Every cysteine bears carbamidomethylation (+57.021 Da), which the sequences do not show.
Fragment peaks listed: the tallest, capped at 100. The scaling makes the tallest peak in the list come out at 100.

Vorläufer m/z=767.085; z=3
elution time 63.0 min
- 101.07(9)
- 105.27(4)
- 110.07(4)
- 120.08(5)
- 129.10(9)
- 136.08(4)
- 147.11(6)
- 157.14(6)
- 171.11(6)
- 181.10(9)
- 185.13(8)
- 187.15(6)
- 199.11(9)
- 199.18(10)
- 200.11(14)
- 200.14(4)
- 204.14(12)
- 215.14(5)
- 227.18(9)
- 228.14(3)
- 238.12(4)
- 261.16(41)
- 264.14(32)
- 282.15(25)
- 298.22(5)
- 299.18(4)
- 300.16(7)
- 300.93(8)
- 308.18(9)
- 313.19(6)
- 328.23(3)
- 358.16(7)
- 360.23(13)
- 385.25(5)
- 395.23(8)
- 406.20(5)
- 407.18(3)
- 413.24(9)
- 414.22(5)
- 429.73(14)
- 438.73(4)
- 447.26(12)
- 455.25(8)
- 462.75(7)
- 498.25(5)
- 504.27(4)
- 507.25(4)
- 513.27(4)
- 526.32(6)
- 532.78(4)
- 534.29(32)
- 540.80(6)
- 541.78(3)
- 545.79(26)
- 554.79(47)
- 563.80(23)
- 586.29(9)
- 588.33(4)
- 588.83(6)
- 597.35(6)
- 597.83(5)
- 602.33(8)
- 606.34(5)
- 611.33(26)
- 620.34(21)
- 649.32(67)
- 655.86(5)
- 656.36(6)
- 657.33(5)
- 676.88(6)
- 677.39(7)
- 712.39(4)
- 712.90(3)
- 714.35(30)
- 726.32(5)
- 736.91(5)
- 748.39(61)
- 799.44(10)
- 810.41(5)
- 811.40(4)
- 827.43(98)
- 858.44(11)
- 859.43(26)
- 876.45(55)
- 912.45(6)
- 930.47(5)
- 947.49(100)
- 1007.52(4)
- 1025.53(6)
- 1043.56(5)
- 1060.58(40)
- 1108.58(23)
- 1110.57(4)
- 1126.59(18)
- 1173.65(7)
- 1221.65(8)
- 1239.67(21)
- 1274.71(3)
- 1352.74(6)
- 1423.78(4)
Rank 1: GLHFMQIPTTLLAQVDSSVGGK
Certainty: firm, 99%
Mods: none; Calculated mass: 2298.2042 Da; Explained intensity: 83%; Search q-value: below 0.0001; From protein: 3-dehydroquinate synthase (aroB, A0A7Z8D056); Species: Carnobacterium divergens; Order not shown by the fragments: G1-L2
Assigned peaks: 101.07 imm Q | 110.07 imm H | 120.08 imm F | 129.10 y1-H2O | 147.11 y1 | 157.14 internal LA-CO | 171.11 b2 | 181.10 internal PT-H2O | 185.13 internal LA | 187.15 internal TL-CO | 199.11 internal PT | 199.18 internal LL-CO | 200.11 internal AQ | 200.14 internal QV-CO | 204.14 y2 | 215.14 internal TL | 227.18 internal LL | 228.14 internal QV | 261.16 y3 | 282.15 internal PTT-H2O | 298.22 internal LLA | 299.18 internal AQV | 300.16 internal PTT | 308.18 b3 | 313.19 internal LAQ | 328.23 internal TLL | 360.23 y4 | 407.18 internal FMQ | 413.24 internal IPTT | 414.22 b7 2+ | 429.73 y9-H2O 2+ | 438.73 y9 2+ | 447.26 y5 | 455.25 b4 | 462.75 b8 2+ | 504.27 b9-H2O 2+ | 513.27 b9 2+ | 534.29 y6 | 554.79 b10-H2O 2+ | 563.80 b10 2+ | 586.29 b5 | 611.33 b11-H2O 2+ | 620.34 b11 2+ | 649.32 y7 | 676.88 b12 2+ | 677.39 b12 2+ 13C | 714.35 b6 | 736.91 y15 2+ | 748.39 y8 | 799.44 a7 | 810.41 b7-NH3 | 827.43 b7 | 858.44 y9-H2O | 859.43 y9-NH3 | 876.45 y9 | 930.47 y10-NH3 | 947.49 y10 | 1007.52 b9-H2O | 1025.53 b9 | 1043.56 y11-NH3 | 1060.58 y11 | 1108.58 b10-H2O | 1126.59 b10 | 1173.65 y12 | 1221.65 b11-H2O | 1239.67 b11 | 1274.71 y13

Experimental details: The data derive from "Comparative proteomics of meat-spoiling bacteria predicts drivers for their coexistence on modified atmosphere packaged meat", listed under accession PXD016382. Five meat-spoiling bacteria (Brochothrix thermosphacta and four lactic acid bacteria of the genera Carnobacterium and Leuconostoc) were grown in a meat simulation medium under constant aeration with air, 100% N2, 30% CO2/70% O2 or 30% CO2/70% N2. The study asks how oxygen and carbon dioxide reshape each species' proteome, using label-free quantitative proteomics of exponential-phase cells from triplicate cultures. Sample conditions: material: bacterial cells; medium: meat simulation medium; time: exponential growth phase. Enzyme used for proteolysis: trypsin. Tandem mass spectra were obtained on Q Exactive HF-X by means of HCD fragmentation.